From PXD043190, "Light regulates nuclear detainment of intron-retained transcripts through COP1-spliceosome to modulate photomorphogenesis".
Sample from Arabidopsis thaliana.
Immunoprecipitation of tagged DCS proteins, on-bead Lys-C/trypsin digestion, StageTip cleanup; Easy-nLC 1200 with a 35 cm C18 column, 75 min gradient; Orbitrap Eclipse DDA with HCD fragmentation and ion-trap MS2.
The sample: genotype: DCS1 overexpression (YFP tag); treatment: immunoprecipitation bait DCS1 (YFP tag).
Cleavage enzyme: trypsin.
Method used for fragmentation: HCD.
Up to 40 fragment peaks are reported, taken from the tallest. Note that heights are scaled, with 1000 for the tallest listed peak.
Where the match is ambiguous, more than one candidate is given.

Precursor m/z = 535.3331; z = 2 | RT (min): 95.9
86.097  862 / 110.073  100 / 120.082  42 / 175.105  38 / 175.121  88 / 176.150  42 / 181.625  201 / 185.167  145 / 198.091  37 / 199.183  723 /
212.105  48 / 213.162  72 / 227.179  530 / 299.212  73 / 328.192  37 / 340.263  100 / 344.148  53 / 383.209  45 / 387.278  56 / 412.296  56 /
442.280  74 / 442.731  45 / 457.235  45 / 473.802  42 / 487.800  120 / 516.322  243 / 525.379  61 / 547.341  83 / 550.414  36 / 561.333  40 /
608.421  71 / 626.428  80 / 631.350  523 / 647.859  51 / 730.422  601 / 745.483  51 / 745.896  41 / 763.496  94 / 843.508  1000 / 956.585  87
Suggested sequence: ILIVRYHR [favoured, 75%]; alternatively LLLLQQWR [outside chance, 5%]
The evidence is split between these peptides.
Ions assigned for the leading candidate:
- 86.097: immonium L/I
- 110.073: immonium H
- 175.121: y1
- 185.167: internal IV-28
- 199.183: a2
- 213.162: internal IV
- 227.179: b2
- 340.263: b3
- 457.235: y3-18
- 631.350: y4
- 730.422: y5
- 843.508: y6
- 956.585: y7